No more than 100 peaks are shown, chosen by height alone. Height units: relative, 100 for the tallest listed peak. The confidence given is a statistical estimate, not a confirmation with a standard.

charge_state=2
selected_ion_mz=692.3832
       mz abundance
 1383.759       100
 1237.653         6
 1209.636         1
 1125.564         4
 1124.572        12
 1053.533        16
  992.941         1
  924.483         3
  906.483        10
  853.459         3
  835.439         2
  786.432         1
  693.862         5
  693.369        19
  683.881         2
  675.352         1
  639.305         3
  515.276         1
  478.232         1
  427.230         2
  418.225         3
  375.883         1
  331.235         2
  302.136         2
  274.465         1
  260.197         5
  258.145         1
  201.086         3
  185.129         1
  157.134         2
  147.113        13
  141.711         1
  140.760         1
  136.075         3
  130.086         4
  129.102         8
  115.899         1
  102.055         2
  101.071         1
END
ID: RPQAE(cam)LTAEALK, very low; else (cam)-RPQAELTAEALK, very low
Observed mass: 1382.752 Da
Assignments, taking the likeliest candidate: 101.07 Imm-Q, 102.06 Imm-E, 129.10 y_1-H2O, 130.09 y_1-NH3, 147.11 y_1, 260.20 y_2, 302.14 internal TAE, 331.24 y_3, 418.23 b_7-H2O++, 427.23 b_7++, 835.44 b_7-H2O, 853.46 b_7, 906.48 b_8-H2O, 924.48 b_8, 1053.53 b_9, 1124.57 b_10, 1237.65 b_11, 1383.76 p

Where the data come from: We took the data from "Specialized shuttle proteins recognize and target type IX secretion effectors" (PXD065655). Sample from Flavobacterium johnsoniae. Sample details: strain: CJ1827 (streptomycin-resistant derivative of ATCC 17061); material: cell lysate; medium: Casitone Yeast Extract (CYE); extract: anti-GFP co-immunoprecipitation after DSSO cross-linking. The proteins were cleaved with trypsin. The measurements were made on Q Exactive Plus. The software merged each recognised isotope cluster into one peak at charge 1.